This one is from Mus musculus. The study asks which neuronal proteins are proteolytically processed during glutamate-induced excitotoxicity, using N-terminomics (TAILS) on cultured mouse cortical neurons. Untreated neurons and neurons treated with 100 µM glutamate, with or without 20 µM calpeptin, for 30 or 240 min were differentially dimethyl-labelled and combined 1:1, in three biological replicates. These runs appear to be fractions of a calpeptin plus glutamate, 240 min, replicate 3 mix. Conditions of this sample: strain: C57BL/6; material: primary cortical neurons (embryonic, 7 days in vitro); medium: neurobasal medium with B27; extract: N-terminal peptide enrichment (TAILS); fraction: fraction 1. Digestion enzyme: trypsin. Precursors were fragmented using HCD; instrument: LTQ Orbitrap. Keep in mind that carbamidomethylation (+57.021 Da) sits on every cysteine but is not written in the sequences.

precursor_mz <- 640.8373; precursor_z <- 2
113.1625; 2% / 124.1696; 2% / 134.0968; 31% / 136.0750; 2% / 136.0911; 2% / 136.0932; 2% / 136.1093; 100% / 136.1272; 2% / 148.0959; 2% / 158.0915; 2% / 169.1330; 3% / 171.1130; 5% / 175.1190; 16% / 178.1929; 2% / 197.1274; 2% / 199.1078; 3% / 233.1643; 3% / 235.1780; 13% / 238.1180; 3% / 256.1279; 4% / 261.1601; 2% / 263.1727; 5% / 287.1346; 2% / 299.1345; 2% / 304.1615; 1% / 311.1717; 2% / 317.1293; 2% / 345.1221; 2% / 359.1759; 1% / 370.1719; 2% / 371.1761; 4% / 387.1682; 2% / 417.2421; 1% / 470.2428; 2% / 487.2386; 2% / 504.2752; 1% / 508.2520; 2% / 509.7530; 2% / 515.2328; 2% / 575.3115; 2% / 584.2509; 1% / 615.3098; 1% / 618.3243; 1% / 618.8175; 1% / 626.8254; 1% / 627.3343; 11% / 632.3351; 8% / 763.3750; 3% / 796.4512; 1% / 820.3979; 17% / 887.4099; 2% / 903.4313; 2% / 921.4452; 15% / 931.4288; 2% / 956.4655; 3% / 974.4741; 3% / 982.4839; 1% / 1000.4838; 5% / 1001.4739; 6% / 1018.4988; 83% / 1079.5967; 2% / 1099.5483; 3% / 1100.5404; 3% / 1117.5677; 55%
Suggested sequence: (+32.06)-MVPTGMGASLER
Posterior probability: 90%
Not ruled out: n/a
Modifications: a deuterated dimethyl label on the N-terminus | Chemical formula: C53H89[2H]4N15O17S2 | Calculated mass: 1279.6566 Da | Precursor error: +2.7 ppm | Cleavages seen: 11 of 11 | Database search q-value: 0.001 | Measured neutral mass: 1279.660 Da
Peak annotations: y1 at 175.1190; y2 at 304.1615; y3 at 417.2421; y4 at 504.2752; y5 at 575.3115; y6 at 632.3351; y7 at 763.3750; y8 at 820.3979; y9 at 921.4452; y10 at 1018.4988; y10^2 at 509.7530; y11 at 1117.5677; b2 at 263.1727; y1-17 at 158.0915; y2-17 at 287.1346; y6-17 at 615.3098; y9-18 at 903.4313; y10-18 at 1000.4838; y10-17 at 1001.4739; y11-18 at 1099.5483; y11-17 at 1100.5404; a1 at 136.1093; a2 at 235.1780; int VP-28 at 169.1330; int PT-28 at 171.1130; int VP at 197.1274; int PT at 199.1078; int PTG-18 at 238.1180; int PTG at 256.1279; int GMGA at 317.1293; int PTGM at 387.1682